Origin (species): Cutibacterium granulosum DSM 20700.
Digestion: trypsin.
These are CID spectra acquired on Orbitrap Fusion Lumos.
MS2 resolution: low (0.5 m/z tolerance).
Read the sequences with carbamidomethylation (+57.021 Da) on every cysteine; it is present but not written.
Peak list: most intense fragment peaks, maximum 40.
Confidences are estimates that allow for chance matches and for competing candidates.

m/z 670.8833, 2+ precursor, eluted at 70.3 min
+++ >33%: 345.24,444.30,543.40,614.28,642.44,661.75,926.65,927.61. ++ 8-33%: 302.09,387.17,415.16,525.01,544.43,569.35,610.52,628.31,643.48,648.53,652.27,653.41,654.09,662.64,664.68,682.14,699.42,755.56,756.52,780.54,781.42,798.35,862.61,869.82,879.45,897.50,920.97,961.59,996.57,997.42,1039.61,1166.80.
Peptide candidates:
  N[+0.9840]EGLGNLVVVGIR	98%
Elemental formula: C58H101N17O19
Monoisotopic mass: 1339.7460 Da
Source protein: Bifunctional protein PyrR (pyrR, U1F354)
Species: Cutibacterium granulosum
Order not shown by the fragments: N1-G3, G5-N6, G11-I12
Identified fragments: b3 = 302.09, y3 = 345.24, a4 = 387.17, b4 = 415.16, y4 = 444.30, y5 = 543.40, y5 iso1 = 544.43, y6 = 642.44, y6 iso1 = 643.48, prec-H2O++ = 661.75, b7 = 699.42, y7 = 755.56, y7 iso1 = 756.52, b8-NH3 = 781.42, b8 = 798.35, b9-H2O = 879.45, b9 = 897.50, y9 = 926.65, y9 iso1 = 927.61, b10 = 996.57, b10 iso1 = 997.42, y10 = 1039.61, b12 = 1166.80